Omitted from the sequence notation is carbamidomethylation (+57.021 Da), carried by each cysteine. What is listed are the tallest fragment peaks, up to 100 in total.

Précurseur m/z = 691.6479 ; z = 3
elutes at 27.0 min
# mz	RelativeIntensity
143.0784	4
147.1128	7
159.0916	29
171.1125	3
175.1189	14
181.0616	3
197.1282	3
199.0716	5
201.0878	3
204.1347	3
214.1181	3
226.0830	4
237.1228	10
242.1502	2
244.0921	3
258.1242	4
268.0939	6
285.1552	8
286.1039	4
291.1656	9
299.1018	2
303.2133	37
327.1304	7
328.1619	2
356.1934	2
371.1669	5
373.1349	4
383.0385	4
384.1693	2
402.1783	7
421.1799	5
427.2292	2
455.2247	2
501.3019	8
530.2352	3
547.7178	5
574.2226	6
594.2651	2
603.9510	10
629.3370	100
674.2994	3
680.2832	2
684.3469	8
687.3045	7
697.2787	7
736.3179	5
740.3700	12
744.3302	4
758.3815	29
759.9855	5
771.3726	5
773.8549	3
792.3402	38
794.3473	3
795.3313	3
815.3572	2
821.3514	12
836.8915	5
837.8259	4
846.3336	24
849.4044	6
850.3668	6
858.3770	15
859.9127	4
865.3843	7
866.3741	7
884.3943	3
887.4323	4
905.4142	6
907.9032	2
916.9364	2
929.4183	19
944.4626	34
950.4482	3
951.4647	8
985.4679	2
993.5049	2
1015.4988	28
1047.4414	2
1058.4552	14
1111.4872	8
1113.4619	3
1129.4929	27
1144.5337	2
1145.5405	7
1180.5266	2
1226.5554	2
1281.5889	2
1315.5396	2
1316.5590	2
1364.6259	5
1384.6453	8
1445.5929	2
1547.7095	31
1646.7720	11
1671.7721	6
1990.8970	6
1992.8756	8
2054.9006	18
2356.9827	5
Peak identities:
mz,ion
175.1189,y1 +R
303.2133,y2 +K
629.3370,y5 +PND
758.3815,y6 +E
944.4626,y7 +W
1015.4988,y8 +A
1144.5337,y9 +E
1671.7721,y15
402.1783,b3 +TYH
574.2226,b5 +GD
687.3045,b6 +I
744.3302,b7 +G
858.3770,b8 +N
929.4183,b9 +A
1058.4552,b10 +E
1129.4929,b11 +A
740.3700,y6-H2O
384.1693,b3-H2O
421.1799,b8-NH3++
1111.4872,b11-H2O
237.1228,a2
171.1125,internal-IG
201.0878,internal-AE
258.1242,internal-AW
285.1552,internal-IGN
327.1304,internal-PND
356.1934,internal-IGNA
455.2247,internal-PNDK
159.0916,imm. W
Rank 1: TYHGDIGNAEAWEPNDKR - probable
Modified residues: none
Chemical formula: C89H129N27O31
Calculated mass: 2071.9348 Da
Matched intensity: 52%
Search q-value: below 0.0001
Protein match: Methyltransferase (SMACR_08783, A0A8S8ZKI3)
Residues: 87-104
Organism: Sordaria macrospora
Measured neutral mass: 2071.922 Da

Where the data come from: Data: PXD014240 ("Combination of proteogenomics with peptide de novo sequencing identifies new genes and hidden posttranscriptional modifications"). Sampled organism(s): Sordaria macrospora. Protease for the digest: trypsin.